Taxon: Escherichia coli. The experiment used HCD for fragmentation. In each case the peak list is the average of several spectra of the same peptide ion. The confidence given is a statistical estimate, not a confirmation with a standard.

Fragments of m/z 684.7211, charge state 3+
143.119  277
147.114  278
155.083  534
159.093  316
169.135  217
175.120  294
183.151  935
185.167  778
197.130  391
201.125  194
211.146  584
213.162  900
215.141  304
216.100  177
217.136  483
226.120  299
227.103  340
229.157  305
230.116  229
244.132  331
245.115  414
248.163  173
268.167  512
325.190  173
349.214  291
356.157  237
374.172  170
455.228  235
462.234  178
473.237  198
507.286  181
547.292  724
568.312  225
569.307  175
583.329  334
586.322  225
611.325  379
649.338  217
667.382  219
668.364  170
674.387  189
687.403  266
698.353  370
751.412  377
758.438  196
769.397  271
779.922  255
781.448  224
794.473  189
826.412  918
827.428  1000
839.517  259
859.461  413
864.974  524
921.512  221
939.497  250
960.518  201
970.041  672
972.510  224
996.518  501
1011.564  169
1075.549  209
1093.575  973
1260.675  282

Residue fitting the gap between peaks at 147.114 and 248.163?
With a residue mass of 101.048, threonine (T) matches the gap of 101.049.

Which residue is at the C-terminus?
That is lysine (K).

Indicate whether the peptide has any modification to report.
No modification to report.

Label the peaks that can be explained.
183.151	a2
970.041	y18++
211.146	b2
864.974	y16++
268.167	internal PIG
859.461	y7
751.412	y13++
159.093	W immonium
349.214	y3
1260.675	y11
147.114	y1
779.922	y14++
921.512	y17++
649.338	y5
1075.549	y9
960.518	y8
248.163	y2
325.190	internal PIN

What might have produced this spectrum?
LPIGIGQLGKDTPINWTTK
Conf.: 0.99

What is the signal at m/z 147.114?
That's y1 at m/z 147.114, in other words the last residue (K), charge 1+.

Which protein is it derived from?
Probable L,D-transpeptidase YbiS (ybiS, P0AAX8), residues 123 to 141.

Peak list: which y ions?
y1, y2, y3, y5, y7, y8, y9, y11, y13, y14, y16, y17 and y18.